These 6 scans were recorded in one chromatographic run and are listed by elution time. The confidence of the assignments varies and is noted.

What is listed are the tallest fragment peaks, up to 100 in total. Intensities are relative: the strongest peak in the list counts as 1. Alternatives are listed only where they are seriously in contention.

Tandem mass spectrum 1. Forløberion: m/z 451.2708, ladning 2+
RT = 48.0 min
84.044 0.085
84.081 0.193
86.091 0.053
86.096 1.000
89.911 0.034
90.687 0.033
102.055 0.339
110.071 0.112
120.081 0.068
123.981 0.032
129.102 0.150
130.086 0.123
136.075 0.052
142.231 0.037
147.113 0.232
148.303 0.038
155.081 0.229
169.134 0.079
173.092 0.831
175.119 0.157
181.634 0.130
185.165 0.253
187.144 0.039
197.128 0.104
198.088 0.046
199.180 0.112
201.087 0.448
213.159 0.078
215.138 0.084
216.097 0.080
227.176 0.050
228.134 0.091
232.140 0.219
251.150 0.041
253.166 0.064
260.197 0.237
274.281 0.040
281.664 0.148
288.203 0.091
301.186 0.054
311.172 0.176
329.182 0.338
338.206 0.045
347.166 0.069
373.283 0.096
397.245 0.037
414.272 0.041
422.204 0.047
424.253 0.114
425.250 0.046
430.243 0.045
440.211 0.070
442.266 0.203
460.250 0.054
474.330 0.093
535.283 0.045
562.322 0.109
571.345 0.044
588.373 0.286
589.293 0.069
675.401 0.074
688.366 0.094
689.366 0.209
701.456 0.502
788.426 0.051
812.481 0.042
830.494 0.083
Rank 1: AEINTLIK (firm)
PTMs: none | Formula: C40H72N10O13 | Intensity explained: 65% | Order taken from the database: none
Labelled peaks:
84.044  Imm-E-H2O
84.081  Imm-K-NH3
86.096  Imm-L/I
102.055  Imm-E
129.102  y1-H2O
130.086  y1-NH3
147.113  y1
173.092  a2
187.144  int(TL-CO)
197.128  int(TL-H2O)
198.088  int(NT-H2O)
199.180  int(LI-CO)
201.087  b2
215.138  int(TL)
216.097  int(NT)
227.176  int(LI)
228.134  int(IN)
260.197  y2
311.172  int(INT-H2O)
329.182  int(INT)
373.283  y3
442.266  precursor-H2O^2
474.330  y4
571.345  y5-NH3
588.373  y5
701.456  y6
812.481  y7-H2O
830.494  y7

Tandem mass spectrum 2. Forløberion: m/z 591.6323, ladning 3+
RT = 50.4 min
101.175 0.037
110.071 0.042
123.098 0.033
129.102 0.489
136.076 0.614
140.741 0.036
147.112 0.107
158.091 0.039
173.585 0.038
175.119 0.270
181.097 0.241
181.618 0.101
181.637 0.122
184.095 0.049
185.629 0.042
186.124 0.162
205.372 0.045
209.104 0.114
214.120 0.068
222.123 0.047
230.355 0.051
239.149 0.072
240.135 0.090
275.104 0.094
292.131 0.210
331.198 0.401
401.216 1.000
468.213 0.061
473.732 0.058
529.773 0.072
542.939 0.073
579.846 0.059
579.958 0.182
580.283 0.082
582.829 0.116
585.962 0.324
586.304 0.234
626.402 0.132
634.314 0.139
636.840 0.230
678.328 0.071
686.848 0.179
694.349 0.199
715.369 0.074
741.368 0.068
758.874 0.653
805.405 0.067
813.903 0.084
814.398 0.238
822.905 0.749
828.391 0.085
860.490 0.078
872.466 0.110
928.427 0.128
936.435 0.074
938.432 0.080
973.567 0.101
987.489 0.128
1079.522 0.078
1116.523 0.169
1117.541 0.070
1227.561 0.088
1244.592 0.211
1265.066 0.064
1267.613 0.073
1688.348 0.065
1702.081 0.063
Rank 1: KQEDTIISWRDPER (firm)
PTMs: none | Formula: C76H121N23O26 | Intensity explained: 43% | Order taken from the database: T5-I6, I7-D11, P12-E13
Labelled peaks:
158.091  y1-NH3
175.119  y1
239.149  b2-H2O
240.135  b2-NH3
401.216  y3
529.773  y8^2
585.962  precursor-NH3^3
636.840  y10^2
678.328  b11-NH3^2
686.848  b11^2
694.349  y11^2
715.369  b6
758.874  y12^2
813.903  y13-H2O^2
814.398  y13-NH3^2
822.905  y13^2
928.427  y7-NH3

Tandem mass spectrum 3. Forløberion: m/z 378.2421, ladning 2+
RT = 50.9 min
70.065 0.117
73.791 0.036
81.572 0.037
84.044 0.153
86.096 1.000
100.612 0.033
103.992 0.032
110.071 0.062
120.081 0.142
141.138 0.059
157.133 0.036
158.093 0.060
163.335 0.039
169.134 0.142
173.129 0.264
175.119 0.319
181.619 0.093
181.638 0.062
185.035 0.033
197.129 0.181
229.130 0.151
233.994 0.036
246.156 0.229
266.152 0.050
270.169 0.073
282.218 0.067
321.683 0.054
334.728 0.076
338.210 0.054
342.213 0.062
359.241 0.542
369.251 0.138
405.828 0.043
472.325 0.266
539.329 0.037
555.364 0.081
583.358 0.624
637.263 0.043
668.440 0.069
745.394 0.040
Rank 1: VPSLLAR (good)
PTMs: none | Formula: C34H62N10O9 | Intensity explained: 55% | Order taken from the database: V1-P2
Labelled peaks:
70.065  Imm-P
86.096  Imm-L/I
158.093  y1-NH3
169.134  a2
175.119  y1
197.129  b2
229.130  y2-NH3
246.156  y2
266.152  b3-H2O
342.213  y3-NH3
359.241  y3
472.325  y4

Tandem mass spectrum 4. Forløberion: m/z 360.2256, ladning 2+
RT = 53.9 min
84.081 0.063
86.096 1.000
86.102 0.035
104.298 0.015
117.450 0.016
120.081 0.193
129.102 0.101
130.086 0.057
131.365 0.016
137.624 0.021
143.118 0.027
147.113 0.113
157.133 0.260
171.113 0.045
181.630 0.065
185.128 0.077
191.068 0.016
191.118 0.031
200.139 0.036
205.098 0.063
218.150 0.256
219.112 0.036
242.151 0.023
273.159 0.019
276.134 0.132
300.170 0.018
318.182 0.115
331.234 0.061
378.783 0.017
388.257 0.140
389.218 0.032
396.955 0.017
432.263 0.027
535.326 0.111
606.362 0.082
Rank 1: LAFGLAK (good)
PTMs: none | Formula: C35H58N8O8 | Intensity explained: 92% | Order taken from the database: none
Labelled peaks:
84.081  Imm-K-NH3
86.096  Imm-L/I
120.081  Imm-F
129.102  y1-H2O
130.086  y1-NH3
143.118  int(GL-CO)
147.113  y1
157.133  a2
171.113  int(GL)
185.128  b2
191.118  int(AF-CO)
200.139  y2-H2O
205.098  int(FG)
218.150  y2
219.112  int(AF)
242.151  int(GLA)
276.134  int(AFG)
318.182  int(FGL)
331.234  y3
388.257  y4
389.218  b4
535.326  y5
606.362  y6

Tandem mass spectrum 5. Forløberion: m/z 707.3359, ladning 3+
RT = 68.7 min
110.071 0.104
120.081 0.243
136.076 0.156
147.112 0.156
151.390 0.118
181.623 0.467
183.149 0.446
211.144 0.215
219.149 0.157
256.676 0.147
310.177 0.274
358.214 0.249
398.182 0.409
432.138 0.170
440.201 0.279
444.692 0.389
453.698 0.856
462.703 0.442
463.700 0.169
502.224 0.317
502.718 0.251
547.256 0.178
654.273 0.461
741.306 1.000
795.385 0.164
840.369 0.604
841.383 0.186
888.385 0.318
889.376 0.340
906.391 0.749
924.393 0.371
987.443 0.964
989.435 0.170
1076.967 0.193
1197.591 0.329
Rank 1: unidentified

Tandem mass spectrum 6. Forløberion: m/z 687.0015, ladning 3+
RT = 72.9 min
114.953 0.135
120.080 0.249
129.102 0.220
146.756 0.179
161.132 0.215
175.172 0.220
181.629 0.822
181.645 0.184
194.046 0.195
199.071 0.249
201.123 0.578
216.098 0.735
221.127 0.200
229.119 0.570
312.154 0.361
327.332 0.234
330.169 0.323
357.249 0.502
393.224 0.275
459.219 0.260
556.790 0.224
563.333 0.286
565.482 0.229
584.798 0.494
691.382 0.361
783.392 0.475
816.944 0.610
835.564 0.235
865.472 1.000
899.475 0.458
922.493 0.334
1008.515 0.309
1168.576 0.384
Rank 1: DLTFQNTAGPDAHQAVAFR (good)
PTMs: none | Formula: C90H135N27O29 | Intensity explained: 48% | Order taken from the database: D1-L2, F4-A8, G9-D11, A12-H13, A15-V16, A17-R19
Labelled peaks:
120.080  Imm-F
201.123  a2
216.098  int(NT)
229.119  b2
312.154  b3-H2O
330.169  b3
393.224  y3
459.219  b4-H2O
563.333  y5
584.798  y11^2
691.382  y6
783.392  y15-NH3^2
899.475  y8
1168.576  y11

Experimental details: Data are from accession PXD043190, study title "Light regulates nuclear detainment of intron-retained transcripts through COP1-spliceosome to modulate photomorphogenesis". The analysed material came from Arabidopsis thaliana. The study asks how light and the E3 ligase COP1 control intron retention and nuclear detainment of intron-retained transcripts through the spliceosome during Arabidopsis seedling photomorphogenesis. For this proteomics part, tagged dominant cop1-6 suppressor proteins (DCS1–DCS6) were immunoprecipitated from overexpression lines, and co-purified proteins were identified to define the DCS interactomes and their links to the spliceosome. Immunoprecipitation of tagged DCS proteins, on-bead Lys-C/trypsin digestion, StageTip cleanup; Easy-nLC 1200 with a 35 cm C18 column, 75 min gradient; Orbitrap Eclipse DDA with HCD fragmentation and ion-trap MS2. The sample was digested using trypsin. The technique used to fragment the peptides was HCD.